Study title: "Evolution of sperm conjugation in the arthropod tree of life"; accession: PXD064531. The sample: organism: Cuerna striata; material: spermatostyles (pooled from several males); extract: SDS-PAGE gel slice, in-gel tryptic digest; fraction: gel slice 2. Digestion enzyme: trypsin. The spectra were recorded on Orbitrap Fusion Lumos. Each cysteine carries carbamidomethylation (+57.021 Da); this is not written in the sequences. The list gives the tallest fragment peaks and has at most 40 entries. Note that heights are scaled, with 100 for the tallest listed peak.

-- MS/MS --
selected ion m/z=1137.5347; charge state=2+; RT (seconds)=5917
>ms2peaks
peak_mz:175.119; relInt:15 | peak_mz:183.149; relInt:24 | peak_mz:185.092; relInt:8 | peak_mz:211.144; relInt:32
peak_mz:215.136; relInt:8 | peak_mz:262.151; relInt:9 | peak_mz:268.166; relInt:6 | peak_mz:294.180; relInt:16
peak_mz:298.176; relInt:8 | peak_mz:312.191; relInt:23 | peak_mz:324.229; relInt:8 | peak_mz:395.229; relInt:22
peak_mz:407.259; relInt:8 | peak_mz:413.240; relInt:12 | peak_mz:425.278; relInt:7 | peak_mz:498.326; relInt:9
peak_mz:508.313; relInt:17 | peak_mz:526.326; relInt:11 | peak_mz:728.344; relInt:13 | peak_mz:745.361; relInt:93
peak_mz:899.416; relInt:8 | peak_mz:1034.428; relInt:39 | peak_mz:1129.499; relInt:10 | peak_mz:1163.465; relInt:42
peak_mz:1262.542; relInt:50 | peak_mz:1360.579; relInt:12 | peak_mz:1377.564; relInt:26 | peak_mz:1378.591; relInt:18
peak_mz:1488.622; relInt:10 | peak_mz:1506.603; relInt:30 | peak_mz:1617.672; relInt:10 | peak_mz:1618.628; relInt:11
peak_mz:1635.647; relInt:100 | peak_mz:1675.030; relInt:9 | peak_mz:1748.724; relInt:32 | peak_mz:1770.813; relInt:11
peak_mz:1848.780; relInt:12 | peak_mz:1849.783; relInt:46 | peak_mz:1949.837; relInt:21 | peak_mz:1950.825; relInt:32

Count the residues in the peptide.
It contains 19 residues.

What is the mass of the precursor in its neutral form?
Mass (neutral) 2273.055 Da, computed as (m/z − 1.00728) × 2.

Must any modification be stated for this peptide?
No modifications to list.

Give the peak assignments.
y1+ at 175.119, y6+ at 745.361, y8+ at 1034.428, y9+ at 1163.465, y10+ at 1262.542, y11+ at 1377.564, y12+ at 1506.603, y13+ at 1635.647, y14+ at 1748.724, y15+ at 1849.783, y16+ at 1950.825, b2+ at 211.144, b3+ at 324.229, b4+ at 425.278, b5+ at 526.326, y6-NH3+ at 728.344, y12-H2O+ at 1488.622, y13-H2O+ at 1617.672, y13-NH3+ at 1618.628, b4-H2O+ at 407.259, b5-H2O+ at 508.313, a2+ at 183.149, a5+ at 498.326, int. PS at 185.092, int. LT at 215.136, int. PLT-H2O at 294.180, int. PLT at 312.191, int. PLTT at 413.240

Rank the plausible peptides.
IPLTTIEEDVECEPSAWER (prob. 0.99)

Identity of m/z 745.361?
The ion y6+ accounts for m/z 745.361: the last 6 residues (PSAWER), charge 1+.